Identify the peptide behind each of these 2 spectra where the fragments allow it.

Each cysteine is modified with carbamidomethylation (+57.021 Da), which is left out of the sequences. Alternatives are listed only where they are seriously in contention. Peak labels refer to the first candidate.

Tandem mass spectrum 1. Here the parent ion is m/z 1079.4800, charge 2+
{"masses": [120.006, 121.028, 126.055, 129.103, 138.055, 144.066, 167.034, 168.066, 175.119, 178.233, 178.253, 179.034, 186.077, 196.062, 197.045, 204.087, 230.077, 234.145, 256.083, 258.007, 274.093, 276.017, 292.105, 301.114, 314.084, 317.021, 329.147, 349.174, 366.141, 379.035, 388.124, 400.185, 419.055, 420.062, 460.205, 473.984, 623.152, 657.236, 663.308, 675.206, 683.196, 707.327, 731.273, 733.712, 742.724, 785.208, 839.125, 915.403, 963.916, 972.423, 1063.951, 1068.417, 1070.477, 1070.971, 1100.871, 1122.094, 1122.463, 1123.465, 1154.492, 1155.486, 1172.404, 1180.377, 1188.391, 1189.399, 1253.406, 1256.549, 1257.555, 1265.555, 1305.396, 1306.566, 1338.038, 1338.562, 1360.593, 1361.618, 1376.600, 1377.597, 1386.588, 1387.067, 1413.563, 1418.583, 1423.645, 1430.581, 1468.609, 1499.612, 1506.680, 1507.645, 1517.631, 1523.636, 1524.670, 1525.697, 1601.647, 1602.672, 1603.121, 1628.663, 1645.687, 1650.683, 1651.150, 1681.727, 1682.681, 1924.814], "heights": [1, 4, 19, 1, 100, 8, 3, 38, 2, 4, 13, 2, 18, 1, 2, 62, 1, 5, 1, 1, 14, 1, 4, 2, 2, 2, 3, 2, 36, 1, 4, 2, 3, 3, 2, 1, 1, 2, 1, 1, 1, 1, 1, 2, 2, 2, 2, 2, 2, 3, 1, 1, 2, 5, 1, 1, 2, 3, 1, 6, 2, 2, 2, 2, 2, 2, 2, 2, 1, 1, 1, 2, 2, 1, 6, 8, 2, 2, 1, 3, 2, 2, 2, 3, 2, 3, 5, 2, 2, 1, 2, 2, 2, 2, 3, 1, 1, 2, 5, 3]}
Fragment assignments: no ion series assigned
Peptide call: unknown

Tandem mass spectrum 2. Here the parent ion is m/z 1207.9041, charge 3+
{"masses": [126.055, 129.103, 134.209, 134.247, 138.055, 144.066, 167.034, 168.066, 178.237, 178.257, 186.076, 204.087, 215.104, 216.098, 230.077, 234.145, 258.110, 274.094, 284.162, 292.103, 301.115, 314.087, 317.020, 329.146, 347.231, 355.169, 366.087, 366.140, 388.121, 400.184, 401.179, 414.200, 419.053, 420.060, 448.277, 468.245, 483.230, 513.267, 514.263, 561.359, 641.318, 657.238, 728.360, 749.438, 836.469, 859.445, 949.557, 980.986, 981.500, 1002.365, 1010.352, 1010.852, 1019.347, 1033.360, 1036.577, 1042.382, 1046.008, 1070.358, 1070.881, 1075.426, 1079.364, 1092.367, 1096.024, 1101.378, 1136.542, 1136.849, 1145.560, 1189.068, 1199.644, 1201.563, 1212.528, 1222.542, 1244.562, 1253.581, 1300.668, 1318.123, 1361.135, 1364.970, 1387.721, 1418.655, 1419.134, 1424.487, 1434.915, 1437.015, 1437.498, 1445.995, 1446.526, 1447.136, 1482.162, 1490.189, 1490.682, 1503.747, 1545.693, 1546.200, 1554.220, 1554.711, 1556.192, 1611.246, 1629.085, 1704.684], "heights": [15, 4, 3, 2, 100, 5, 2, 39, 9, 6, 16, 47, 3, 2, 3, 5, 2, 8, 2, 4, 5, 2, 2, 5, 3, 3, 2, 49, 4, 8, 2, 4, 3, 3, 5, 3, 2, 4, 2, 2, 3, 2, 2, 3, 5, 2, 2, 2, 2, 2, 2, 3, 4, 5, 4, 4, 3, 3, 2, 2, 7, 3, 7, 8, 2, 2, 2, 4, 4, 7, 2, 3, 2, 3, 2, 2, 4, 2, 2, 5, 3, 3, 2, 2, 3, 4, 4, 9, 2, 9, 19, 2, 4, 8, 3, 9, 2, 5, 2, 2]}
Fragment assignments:
y(2)+	234.145
y(3)+	347.231
y(4)+	448.277
y(5)+	561.359
y(7)+	749.438
y(8)+	836.469
y(9)+	949.557
y(10)+	1036.577
y(11)+	1199.644
y(13)+	1387.721
y(16)++	859.445
y(18)++	980.986
y(20)++	1096.024
y(21)++	1145.560
y(22)++	1189.068
y(23)++	1253.581
y(24)++	1318.123
y(26)++	1418.655
y(28)++	1490.682
y(29)++	1554.711
y(30)++	1611.246
b(2)+	215.104
b(3)+	329.146
b(4)+	400.184
b(5)+	513.267
b(6)+	641.318
b(7)+	728.360
b(12)+	1244.562
y(1)-H2O+	129.103
y(21)-H2O++	1136.542
y(28)-NH3++	1482.162
y(29)-H2O++	1545.693
y(29)-NH3++	1546.200
parent-H2O+++	1201.563
int. DNA	301.115
int. DNAL	414.200
Peptide call: VDNALQSGNSQ(deam)ESVTEQDSKDSTYSLSSTLTLSK via the M+1 peak
Est. probability: 90%
Could also be: -
Molecular formula: C148H242N40O65; Monoisotopic mass: 3619.6861 Da; Share of listed intensity explained: 26%

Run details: Species: Homo sapiens. Digestion: trypsin. The measurements used Orbitrap Fusion Lumos as the mass spectrometer and HCD for fragmentation.